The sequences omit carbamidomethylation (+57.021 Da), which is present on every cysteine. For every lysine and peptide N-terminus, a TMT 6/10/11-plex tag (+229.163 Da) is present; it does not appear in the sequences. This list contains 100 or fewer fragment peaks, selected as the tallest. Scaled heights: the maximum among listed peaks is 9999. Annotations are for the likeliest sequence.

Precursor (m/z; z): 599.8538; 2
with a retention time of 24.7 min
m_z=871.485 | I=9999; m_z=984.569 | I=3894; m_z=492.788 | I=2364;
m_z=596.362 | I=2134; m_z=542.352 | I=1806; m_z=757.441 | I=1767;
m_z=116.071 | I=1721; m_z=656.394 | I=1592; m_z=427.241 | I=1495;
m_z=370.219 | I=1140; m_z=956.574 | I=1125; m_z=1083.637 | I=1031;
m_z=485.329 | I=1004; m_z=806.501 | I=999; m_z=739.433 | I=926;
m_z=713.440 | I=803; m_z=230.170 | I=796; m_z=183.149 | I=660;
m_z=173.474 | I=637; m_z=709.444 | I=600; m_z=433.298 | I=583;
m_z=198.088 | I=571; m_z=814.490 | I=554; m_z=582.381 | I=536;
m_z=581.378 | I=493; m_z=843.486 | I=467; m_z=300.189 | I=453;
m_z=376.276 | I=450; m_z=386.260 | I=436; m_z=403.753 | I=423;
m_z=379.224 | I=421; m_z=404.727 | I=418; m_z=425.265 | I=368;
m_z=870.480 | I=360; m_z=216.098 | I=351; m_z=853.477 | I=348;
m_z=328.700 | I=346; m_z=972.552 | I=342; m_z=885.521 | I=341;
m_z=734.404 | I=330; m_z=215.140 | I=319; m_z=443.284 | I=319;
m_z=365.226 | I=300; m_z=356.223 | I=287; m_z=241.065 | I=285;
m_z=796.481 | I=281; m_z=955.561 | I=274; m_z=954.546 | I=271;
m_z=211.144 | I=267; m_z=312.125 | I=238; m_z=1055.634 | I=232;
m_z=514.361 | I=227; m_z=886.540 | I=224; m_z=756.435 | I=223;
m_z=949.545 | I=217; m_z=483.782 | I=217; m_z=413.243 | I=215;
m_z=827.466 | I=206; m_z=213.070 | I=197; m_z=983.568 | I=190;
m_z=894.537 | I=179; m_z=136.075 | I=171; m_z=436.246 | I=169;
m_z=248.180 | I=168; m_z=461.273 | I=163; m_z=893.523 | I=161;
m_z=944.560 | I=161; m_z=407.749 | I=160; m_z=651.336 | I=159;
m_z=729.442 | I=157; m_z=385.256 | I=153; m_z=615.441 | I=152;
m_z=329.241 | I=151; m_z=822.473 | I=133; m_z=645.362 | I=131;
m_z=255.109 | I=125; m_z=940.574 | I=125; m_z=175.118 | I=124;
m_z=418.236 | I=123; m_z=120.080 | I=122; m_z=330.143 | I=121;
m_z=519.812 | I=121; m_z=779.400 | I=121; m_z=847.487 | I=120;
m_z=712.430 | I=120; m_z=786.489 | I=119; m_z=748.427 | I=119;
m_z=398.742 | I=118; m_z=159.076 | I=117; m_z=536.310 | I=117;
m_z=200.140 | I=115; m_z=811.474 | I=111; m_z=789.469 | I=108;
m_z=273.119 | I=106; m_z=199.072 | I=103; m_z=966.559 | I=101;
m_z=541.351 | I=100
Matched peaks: 116.071 -> y1 | 159.076 -> internal GT | 198.088 -> internal TN-H2O | 215.140 -> y2 | 216.098 -> internal TN | 230.170 -> cleaved tag | 255.109 -> internal GTN-H2O | 273.119 -> internal GTN | 329.241 -> b1 | 330.143 -> internal GGTN | 386.260 -> b2 | 443.284 -> b3 | 542.352 -> b4 | 656.394 -> b6 | 739.433 -> b7-H2O | 756.435 -> y8 | 757.441 -> b7 | 843.486 -> a8 | 853.477 -> b8-H2O | 871.485 -> b8 | 956.574 -> a9 | 966.559 -> b9-H2O | 984.569 -> b9 | 1083.637 -> b10
Top hit: VGGVGGTNLVP
Posterior probability: 99%
Modified residues: only the fixed ones; Calculated monoisotopic mass: 1197.6920 Da; Error: +0.9 ppm; Bonds covered: 9 of 10

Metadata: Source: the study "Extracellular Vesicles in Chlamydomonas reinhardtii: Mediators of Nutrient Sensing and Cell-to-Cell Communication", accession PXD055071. The sample comes from Chlamydomonas reinhardtii. Recorded for this sample: material: extracellular vesicles from culture medium. Protein cleavage by trypsin. The fragmentation method was HCD, and the measurements were made on Orbitrap Fusion.